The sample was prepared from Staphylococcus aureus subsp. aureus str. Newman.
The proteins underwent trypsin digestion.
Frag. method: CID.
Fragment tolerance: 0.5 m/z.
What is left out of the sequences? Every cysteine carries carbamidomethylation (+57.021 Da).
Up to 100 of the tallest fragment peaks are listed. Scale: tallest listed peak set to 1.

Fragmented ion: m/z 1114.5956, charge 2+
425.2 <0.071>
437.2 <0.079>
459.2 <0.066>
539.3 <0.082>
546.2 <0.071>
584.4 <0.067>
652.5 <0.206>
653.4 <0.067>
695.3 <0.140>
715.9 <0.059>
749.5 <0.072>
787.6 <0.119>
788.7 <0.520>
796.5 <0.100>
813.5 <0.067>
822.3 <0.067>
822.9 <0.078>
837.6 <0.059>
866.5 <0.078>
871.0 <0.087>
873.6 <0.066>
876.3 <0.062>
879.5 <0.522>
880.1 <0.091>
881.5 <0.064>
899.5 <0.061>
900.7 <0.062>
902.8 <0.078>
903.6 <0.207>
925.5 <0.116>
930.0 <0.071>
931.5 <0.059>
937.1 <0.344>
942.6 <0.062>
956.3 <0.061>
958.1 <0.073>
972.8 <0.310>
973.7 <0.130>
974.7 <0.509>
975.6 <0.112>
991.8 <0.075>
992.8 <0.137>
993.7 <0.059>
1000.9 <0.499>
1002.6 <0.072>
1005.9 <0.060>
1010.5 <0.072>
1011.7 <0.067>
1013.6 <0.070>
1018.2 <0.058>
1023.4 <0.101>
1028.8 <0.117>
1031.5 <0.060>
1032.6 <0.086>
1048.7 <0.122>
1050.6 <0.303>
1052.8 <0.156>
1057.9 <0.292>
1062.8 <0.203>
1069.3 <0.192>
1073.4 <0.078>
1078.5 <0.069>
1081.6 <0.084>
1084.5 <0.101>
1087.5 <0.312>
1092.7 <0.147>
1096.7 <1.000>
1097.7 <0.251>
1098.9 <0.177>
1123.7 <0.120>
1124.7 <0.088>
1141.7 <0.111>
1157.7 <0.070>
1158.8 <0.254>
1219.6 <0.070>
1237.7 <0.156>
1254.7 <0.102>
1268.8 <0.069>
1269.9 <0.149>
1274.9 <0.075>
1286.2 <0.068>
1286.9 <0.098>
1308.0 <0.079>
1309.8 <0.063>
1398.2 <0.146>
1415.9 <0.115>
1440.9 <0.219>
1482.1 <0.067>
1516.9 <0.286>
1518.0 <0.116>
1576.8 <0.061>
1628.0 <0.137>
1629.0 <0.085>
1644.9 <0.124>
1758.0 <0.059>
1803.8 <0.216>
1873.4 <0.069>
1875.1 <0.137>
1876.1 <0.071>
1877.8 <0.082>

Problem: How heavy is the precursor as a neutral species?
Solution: Applying (m/z − 1.00728) × 2 yields 2227.177 Da.

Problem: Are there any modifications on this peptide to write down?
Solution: Yes, the following: a heavy SILAC label on K15 and a heavy SILAC label on K21.

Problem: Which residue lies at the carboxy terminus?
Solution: That is lysine (K).

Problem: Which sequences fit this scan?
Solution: NIGADLQTEQALADK(+8)NIAQAK(+8)
Probability correct: 99%

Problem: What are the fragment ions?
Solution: b6 (584.4); y6 (652.5); y6 isotope (653.4); b7-NH3 (695.3); y7 (788.7); b8-NH3 (796.5); b8 (813.5); y16^2 (879.5); y8 (903.6); b9-NH3 (925.5); y17^2 (937.1); b9 (942.6); y18^2 (972.8); y9 (974.7); y9 isotope (975.6); y19^2 (1000.9); y20-H2O^2 (1048.7); y20^2 (1057.9); y10 (1087.5); b11-H2O (1123.7); b11-H2O isotope (1124.7); y11-NH3 or b11 (1141.7); y11 (1158.8); b12-NH3 (1237.7); b12 (1254.7); y12-H2O (1268.8); y12 (1286.9); y13 (1415.9); b14 (1440.9); y14 (1516.9); y14 isotope (1518.0); b15 (1576.8); y15-NH3 (1628.0); y15-NH3 isotope (1629.0); y15 (1644.9); y16 (1758.0); b18 (1875.1); b18 isotope (1876.1)